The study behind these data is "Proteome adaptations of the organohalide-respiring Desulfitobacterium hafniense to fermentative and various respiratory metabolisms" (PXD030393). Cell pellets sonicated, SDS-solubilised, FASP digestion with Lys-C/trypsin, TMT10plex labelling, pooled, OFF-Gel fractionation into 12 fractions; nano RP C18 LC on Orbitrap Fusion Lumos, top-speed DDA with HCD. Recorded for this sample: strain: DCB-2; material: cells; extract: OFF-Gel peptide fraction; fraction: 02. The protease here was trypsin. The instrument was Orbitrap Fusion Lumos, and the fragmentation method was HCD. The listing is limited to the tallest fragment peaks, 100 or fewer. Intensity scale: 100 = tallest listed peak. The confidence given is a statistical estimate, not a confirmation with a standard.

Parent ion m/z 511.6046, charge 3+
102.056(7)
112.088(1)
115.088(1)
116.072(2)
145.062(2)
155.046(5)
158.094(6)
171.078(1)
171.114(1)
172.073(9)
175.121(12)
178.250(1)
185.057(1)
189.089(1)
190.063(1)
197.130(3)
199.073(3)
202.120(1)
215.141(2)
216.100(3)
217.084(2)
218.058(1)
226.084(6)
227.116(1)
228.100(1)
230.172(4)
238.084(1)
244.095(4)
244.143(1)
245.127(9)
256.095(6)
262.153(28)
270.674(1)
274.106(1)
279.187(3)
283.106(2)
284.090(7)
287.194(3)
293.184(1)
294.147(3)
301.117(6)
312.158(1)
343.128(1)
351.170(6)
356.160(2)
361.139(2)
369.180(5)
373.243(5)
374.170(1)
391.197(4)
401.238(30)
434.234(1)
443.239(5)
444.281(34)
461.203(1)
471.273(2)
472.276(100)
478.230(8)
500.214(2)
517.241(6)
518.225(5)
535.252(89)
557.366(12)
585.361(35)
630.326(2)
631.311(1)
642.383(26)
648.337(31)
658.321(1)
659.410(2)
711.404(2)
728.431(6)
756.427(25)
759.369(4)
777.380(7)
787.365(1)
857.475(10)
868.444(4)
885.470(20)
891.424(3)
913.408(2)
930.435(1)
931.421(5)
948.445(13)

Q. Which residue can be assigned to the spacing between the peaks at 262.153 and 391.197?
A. Delta = 129.044; match: glutamate (E) (residue mass 129.043).

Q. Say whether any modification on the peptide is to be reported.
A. Yes. Modification list: a TMT 6/10/11-plex tag on the N-terminus.

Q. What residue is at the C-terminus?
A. R, arginine.

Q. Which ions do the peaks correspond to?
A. immonium E 102.056; immonium R-NH3 112.088; internal GS 145.062; y(1)-NH3 158.094; internal IG 171.114; internal GN 172.073; y(1) 175.121; internal SE-CO 189.089; internal SE-H2O 199.073; internal NE-CO 216.100; internal SE 217.084; internal NE-H2O 226.084; intact tag 230.172; internal NE 244.095; y(2)-H2O 244.143; y(2)-NH3 245.127; internal GSE-H2O 256.095; y(2) 262.153; internal GSE 274.106; internal GNE-H2O 283.106; b(1) 287.194; internal GNE 301.117; internal GSES 361.139; a(2) 373.243; y(3)-NH3 374.170; y(3) 391.197; b(2) 401.238; a(3) 444.281; y(4)-NH3 461.203; b(3) 472.276; y(4) 478.230; y(5)-H2O 517.241; y(5)-NH3 518.225; y(5) 535.252; a(4) 557.366; b(4) 585.361; y(6)-H2O 630.326; y(6)-NH3 631.311; b(5) 642.383; y(6) 648.337; a(6) 728.431; b(6) 756.427; y(7)-H2O 759.369; y(7) 777.380; a(7) 857.475; b(7)-NH3 868.444; b(7) 885.470; y(8) 891.424; y(9)-H2O 930.435; y(9)-NH3 931.421; y(9) 948.445

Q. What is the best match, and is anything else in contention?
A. {"(tmt)-GNAIGNEIGSESR": "99%"}

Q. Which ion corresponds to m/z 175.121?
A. The ion y(1) gives the peak at m/z 175.121; it corresponds to the last residue (R), charge 1+.

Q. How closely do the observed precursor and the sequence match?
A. Error +8.2 ppm vs. calculated m/z 511.6004.

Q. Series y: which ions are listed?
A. y1, y2, y3, y4, y5, y6, y7, y8 and y9.

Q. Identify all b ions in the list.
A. b1, b2, b3, b4, b5, b6 and b7.